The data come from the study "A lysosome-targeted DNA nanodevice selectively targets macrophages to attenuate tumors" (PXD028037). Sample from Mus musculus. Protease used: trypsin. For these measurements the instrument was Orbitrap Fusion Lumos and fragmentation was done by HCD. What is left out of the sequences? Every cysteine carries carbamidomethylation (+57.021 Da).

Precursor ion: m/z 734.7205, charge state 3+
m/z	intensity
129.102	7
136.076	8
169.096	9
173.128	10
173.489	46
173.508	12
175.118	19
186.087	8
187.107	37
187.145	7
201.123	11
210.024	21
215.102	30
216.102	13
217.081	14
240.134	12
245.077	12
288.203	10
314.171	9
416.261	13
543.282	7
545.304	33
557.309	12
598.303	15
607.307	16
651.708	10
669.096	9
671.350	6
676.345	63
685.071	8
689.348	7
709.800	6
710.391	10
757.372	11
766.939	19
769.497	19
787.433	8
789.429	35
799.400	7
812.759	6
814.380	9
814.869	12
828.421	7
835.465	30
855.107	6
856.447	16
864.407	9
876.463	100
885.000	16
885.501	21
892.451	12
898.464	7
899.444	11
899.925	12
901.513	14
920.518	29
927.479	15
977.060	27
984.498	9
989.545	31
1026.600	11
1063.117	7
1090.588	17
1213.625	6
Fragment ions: 173.13 = internal LS-CO, 175.12 = y1, 186.09 = internal GQ, 187.11 = a2, 201.12 = internal LS, 215.10 = b2, 288.20 = y2, 314.17 = b3, 416.26 = y3, 545.30 = y4, 598.30 = b12-H2O²⁺, 607.31 = b12²⁺, 676.35 = y5, 757.37 = b7, 789.43 = y6, 856.45 = b8, 876.46 = y7, 927.48 = b9, 984.50 = b10, 989.55 = y8, 1090.59 = y9
Proposed peptide: DVVEKGEVAGQTLSLMEQLR (confidence 99%)
Chemical formula: C93H160N26O33S; Calculated monoisotopic mass: 2201.1362 Da; Error: +1.6 ppm; Backbone bonds with an ion: 15 of 19; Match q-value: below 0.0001; Precursor neutral mass: 2201.140 Da; Residues whose order the peaks leave open: D1-V2, E4-E7